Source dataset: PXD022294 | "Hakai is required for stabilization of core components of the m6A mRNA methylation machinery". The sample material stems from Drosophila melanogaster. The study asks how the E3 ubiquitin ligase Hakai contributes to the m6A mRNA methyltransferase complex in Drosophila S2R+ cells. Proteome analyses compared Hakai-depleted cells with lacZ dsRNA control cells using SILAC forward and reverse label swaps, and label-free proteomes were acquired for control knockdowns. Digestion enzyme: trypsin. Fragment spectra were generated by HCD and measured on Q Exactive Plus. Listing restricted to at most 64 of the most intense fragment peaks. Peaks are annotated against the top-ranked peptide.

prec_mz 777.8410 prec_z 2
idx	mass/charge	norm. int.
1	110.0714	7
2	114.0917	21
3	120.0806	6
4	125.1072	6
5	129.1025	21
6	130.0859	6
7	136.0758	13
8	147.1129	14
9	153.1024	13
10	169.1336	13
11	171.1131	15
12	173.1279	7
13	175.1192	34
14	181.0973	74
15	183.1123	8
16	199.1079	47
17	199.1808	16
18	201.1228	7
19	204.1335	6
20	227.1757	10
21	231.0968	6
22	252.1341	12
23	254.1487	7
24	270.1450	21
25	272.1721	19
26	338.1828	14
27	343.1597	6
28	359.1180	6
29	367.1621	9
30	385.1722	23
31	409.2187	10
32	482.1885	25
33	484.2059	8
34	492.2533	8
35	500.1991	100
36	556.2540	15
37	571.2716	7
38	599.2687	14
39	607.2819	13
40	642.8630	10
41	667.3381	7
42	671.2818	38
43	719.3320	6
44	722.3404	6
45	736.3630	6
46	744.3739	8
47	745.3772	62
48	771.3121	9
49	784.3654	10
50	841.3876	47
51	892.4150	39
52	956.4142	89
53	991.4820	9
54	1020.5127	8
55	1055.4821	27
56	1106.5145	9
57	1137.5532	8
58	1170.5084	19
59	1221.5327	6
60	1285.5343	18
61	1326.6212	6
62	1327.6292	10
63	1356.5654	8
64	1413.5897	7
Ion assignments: 114.0917: a1, 136.0758: imm. Y, 171.1131: a2, 175.1192: y1, 181.0973: b2-H2O, 199.1079: b2, 252.1341: b3-H2O, 270.1450: b3, 338.1828: y2, 359.1180: internal GADD, 367.1621: b4-H2O, 385.1722: b4, 409.2187: y3, 482.1885: b5-H2O, 492.2533: y4-CH4SO, 500.1991: b5, 556.2540: y4, 571.2716: a6, 599.2687: b6, 607.2819: y5-CH4SO, 671.2818: y5, 771.3121: b8, 784.3654: y6, 841.3876: y7, 892.4150: y8-CH4SO, 956.4142: y8, 991.4820: y9-CH4SO, 1055.4821: y9, 1106.5145: y10-CH4SO, 1170.5084: y10, 1221.5327: y11-CH4SO, 1285.5343: y11, 1356.5654: y12, 1413.5897: y13
Top candidate: (ac)-VGADDVDGIDM(ox)AYR [85%]; something else [15%]
Formula: C64H99N17O26S; Calculated monoisotopic mass: 1553.6668 Da; Precursor error: +0.4 ppm; Observed mass: 1553.667 Da; Residues whose order the peaks leave open: none